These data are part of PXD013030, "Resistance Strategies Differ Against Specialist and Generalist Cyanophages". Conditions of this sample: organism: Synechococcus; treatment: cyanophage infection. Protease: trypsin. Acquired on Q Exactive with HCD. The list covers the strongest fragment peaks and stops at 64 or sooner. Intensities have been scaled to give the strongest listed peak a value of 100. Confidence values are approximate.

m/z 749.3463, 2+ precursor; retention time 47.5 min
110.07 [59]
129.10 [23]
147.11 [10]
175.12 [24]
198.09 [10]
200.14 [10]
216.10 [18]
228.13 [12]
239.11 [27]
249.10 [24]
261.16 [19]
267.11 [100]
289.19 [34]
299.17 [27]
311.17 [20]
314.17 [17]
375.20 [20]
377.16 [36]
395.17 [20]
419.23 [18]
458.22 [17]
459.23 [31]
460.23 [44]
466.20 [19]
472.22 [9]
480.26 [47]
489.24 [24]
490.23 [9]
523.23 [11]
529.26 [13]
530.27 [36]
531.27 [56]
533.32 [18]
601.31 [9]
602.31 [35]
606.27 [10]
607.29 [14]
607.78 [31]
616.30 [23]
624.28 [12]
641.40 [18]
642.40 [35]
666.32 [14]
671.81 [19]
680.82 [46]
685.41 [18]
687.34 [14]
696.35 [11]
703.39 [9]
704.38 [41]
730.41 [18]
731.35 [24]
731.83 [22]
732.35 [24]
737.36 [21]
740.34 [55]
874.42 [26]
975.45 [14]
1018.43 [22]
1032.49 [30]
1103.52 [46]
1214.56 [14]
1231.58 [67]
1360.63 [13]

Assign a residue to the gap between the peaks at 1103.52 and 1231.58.
The gap equals 128.06 and corresponds to glutamine (Q), which has a residue mass of 128.06.

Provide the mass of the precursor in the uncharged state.
That works out to 1496.678 Da: (m/z − 1.00728) × 2.

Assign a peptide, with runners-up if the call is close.
HEQAGTHAADAYAR, 99%

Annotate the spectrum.
mz,ion
175.12,y1+
480.26,y4+
666.32,y6+
737.36,y7+
874.42,y8+
1032.49,y10+
1103.52,y11+
1231.58,y12+
616.30,y12++
1360.63,y13+
680.82,y13++
267.11,b2+
395.17,b3+
466.20,b4+
523.23,b5+
624.28,b6+
1018.43,b10+
1214.56,y12-NH3+
607.29,y12-H2O++
607.78,y12-NH3++
671.81,y13-H2O++
249.10,b2-H2O+
377.16,b3-H2O+
606.27,b6-H2O+
239.11,a2+
740.34,p-H2O++
110.07,Imm-H

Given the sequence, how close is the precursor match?
Error in ppm: +1.6 (calculated m/z 749.3451).

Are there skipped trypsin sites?
No.